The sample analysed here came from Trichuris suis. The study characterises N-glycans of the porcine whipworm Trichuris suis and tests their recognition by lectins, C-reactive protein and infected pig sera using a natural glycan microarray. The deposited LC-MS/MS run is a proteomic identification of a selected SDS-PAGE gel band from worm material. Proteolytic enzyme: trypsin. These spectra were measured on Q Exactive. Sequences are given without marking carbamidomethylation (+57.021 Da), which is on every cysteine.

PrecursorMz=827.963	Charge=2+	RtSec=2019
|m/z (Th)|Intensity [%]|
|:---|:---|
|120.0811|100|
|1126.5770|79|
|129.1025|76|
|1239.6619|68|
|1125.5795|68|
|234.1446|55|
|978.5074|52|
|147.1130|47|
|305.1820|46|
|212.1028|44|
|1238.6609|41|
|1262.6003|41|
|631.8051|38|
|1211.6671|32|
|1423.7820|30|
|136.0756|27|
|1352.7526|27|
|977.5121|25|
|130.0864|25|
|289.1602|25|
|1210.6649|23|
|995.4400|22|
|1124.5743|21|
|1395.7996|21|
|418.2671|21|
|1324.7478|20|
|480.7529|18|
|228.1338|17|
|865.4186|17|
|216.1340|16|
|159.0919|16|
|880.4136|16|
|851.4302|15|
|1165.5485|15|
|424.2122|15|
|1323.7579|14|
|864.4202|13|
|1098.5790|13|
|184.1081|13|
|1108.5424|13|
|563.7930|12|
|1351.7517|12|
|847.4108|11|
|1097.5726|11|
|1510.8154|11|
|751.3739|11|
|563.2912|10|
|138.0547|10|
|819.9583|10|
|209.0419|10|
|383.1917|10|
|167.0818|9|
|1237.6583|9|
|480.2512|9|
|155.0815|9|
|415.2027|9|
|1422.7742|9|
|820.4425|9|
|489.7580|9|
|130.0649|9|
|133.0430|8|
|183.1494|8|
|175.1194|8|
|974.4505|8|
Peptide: RVNYETTLFIIASK
Match confidence: 99%
Lower-ranked matches: n/a
Modifications: none | Monoisotopic mass: 1653.9090 Da | Neutral mass: 1653.911 Da | Order not fixed by the main ion series: R1-T7
Fragment matches: 120.08 is Imm-F, 129.10 is y1-H2O, 234.14 is y2, 147.11 is y1, 305.18 is y3, 136.08 is Imm-Y, 977.51 is b8, 130.09 is y1-NH3, 1124.57 is b9, 418.27 is y4, 216.13 is y2-H2O, 864.42 is b7, 1237.66 is b10, 480.25 is b8-H2O++